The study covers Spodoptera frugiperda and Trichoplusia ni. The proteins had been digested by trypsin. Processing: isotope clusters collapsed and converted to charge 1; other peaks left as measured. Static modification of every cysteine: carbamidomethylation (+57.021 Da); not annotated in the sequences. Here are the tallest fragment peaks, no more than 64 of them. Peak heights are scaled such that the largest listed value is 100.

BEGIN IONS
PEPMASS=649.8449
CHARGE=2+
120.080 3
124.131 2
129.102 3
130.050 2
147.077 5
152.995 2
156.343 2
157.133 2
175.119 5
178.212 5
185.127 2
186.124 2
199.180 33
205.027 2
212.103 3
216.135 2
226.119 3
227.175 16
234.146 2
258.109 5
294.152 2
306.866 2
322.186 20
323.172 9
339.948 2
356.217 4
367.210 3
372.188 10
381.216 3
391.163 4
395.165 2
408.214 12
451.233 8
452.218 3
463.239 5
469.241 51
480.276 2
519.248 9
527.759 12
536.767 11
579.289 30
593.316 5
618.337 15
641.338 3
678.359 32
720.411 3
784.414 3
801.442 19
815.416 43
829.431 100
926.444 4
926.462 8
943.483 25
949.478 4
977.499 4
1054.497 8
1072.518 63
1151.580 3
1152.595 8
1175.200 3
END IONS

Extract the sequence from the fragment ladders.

Precursor record: m/z 649.8449 | charge 2+ | neutral mass 1297.675 Da.

The y series is read from the C-terminus and starts from water plus a proton (19.018):
y1 175.119: +156.101 = R
y2 322.186: +147.067 = F
y3 451.233: +129.047 = E
y4 579.289: +128.056 = Q
y5 678.359: +99.070 = V
y6 815.416: +137.057 = H
y7 943.483: +128.067 = Q
y8 1072.518: +129.035 = E
End of the y ladder to MH+: 226.16 = possibly L/I + L/I

With a proton (1.007) as the starting point, the b ladder from the N-terminus reads:
b2 227.175: +226.168 = possibly L/I + L/I
b3 356.217: +129.042 = E
b ion 720.411: +364.194 = an unresolved gap
b ion 977.499: +257.088 = a gap that may be C(+57.02) + P, or E + Q (this step gives no order)
Subtract the last b ion from the whole peptide (MH+, less water): 303.17 = a gap that may be F + R (this step gives no order)

From these steps alone: (226.168 Da)EQHVQEFR.

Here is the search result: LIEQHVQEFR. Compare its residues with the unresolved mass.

226.168 = LI (calculated 226.168)
Total: 1297.678 Da calculated, 1297.675 Da from the precursor.

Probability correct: 0.99
Peak annotations:
F immonium 120.08
y1 175.12
a2 199.18
b2 227.18
int. EQ 258.11
y2 322.19
b3 356.22
int. EQH 395.17
y6²⁺ 408.21
y3 451.23
y7-H2O²⁺ 463.24
y8-H2O²⁺ 527.76
y8²⁺ 536.77
y4 579.29
y9²⁺ 593.32
precursor-NH3²⁺ 641.34
y5 678.36
b6 720.41
y6 815.42
y7-NH3 926.44
y7 943.48
b8 977.50
y8-H2O 1054.50
y8 1072.52